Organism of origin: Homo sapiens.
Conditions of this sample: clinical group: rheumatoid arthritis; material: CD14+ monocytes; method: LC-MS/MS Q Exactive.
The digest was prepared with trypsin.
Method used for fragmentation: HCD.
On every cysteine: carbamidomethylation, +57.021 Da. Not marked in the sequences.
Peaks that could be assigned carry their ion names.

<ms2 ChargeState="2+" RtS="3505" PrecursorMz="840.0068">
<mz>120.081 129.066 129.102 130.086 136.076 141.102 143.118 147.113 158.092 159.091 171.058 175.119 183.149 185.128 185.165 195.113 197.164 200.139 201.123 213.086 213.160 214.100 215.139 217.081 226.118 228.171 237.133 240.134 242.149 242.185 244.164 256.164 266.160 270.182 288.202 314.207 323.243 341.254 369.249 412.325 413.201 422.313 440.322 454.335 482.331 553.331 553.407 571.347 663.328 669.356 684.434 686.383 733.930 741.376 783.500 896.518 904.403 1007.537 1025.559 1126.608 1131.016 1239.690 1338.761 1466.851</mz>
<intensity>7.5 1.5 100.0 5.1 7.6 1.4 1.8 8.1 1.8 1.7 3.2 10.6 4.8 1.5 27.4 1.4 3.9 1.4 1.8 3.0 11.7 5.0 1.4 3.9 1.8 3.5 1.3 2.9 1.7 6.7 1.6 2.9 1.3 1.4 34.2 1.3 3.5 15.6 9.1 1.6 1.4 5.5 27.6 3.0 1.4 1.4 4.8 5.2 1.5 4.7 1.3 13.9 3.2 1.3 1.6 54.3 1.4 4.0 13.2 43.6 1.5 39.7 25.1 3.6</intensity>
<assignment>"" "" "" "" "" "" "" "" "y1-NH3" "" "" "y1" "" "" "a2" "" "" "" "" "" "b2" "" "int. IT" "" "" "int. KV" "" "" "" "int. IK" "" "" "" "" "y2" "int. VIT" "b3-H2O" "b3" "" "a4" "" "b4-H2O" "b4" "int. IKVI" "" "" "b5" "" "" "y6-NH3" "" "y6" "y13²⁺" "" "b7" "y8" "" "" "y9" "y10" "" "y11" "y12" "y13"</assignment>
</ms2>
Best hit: VIKVITEPIPVSDLR (0.99)
Elemental formula: C77H135N19O22
Theoretical neutral mass: 1678.0029 Da
Bond coverage: 9 of 14
Protein match: Receptor-type tyrosine-protein phosphatase eta (PTPRJ, Q12913)
Protein positions: 200-214
Species: Homo sapiens
Precursor neutral mass: 1677.999 Da
Order taken from the database: V1-I2, P8-I9, P10-D13